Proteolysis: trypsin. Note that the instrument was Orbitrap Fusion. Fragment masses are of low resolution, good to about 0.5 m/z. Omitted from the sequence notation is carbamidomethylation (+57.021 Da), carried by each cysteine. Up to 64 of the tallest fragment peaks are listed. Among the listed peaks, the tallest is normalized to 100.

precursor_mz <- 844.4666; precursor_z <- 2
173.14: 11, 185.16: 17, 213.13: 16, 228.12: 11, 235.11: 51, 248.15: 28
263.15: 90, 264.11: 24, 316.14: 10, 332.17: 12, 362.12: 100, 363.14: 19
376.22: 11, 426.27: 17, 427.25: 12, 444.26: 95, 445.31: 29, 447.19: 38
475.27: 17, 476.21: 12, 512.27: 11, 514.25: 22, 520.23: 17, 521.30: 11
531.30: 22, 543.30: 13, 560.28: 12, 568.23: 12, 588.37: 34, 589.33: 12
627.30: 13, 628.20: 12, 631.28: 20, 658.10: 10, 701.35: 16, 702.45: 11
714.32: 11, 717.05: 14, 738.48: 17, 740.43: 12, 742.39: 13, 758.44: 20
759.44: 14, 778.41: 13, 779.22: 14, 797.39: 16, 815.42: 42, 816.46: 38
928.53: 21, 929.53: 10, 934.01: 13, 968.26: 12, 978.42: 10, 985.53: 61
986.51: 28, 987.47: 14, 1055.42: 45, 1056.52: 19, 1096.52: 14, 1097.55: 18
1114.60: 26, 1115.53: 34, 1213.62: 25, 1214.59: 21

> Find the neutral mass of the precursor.
1686.919 Da, i.e. (m/z − 1.00728) × 2.

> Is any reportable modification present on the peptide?
None to report.

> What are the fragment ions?
248.15 [y2 +TK] | 444.26 [y4 +PV] | 531.30 [y5 +S] | 588.37 [y6 +G] | 701.35 [y7 +L] | 758.44 [y8 +G] | 815.42 [y9 +G] | 928.53 [y10 +L] | 985.53 [y11 +G] | 1114.60 [y12 +E] | 1213.62 [y13 +V] | 263.15 [b2 +DF] | 362.12 [b3 +V] | 475.27 [b4 +L] | 426.27 [y4-H2O] | 514.25 [y5-NH3] | 740.43 [y8-H2O] | 797.39 [y9-H2O] | 1097.55 [y12-NH3] | 742.39 [b7-H2O] | 235.11 [a2] | 447.19 [a4] | 363.14 [b3 13C] | 445.31 [y4 13C] | 589.33 [y6 13C] | 929.53 [y10 13C] | 986.51 [y11 13C] | 1214.59 [y13 13C]

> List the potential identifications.
DFVLVEGLGGLGSPVTK, probability 99%

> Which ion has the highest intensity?
For m/z 362.12, the assignment is b3: the first 3 residues (DFV), charge 1+.

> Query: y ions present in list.
y2, y4, y5, y6, y7, y8, y9, y10, y11, y12 and y13.

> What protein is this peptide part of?
ATP-dependent dethiobiotin synthetase BioD (bioD, Q114H6), residues 115 to 131.

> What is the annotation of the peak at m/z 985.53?
m/z 985.53: y11, the last 11 residues (GLGGLGSPVTK), charge 1+.